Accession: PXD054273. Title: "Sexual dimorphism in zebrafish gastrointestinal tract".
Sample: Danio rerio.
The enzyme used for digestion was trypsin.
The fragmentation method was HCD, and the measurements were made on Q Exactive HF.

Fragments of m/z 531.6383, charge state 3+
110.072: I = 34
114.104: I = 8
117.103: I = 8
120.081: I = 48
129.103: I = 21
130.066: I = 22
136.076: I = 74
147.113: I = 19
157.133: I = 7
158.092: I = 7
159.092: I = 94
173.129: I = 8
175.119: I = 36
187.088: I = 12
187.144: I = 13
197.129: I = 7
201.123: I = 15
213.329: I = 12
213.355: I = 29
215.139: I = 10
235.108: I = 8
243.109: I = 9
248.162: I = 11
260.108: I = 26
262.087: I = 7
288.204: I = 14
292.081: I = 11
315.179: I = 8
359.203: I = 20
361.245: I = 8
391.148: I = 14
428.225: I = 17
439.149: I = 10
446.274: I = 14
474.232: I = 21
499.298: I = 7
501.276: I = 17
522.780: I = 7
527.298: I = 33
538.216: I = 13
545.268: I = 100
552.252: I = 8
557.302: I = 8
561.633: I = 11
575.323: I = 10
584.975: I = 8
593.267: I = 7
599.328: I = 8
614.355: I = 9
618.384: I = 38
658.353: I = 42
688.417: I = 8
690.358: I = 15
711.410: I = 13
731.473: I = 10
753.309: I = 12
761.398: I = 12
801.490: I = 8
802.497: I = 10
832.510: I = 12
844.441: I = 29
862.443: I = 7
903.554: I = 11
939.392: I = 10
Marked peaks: 147.11 [y1], 248.16 [y2], 361.25 [y3], 618.38 [y6], 731.47 [y7], 832.51 [y8], 903.55 [y9], 428.23 [b5], 527.30 [b6], 690.36 [b7], 761.40 [b8], 862.44 [b9], 129.10 [y1-H2O], 844.44 [b9-H2O], 522.78 [b11-H2O++], 499.30 [a6], 243.11 [internal GGQ], 136.08 [imm(Y)]
Leading candidate: KGGGQVYATLSGLLTK [0.99]
PTMs: none; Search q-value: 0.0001; Source protein: Proteasome subunit beta (psmb9a, Q9PUS3); Position in protein: 125-140; Species: Danio rerio; Stretches of unproven order: K1-Q5, S11-L13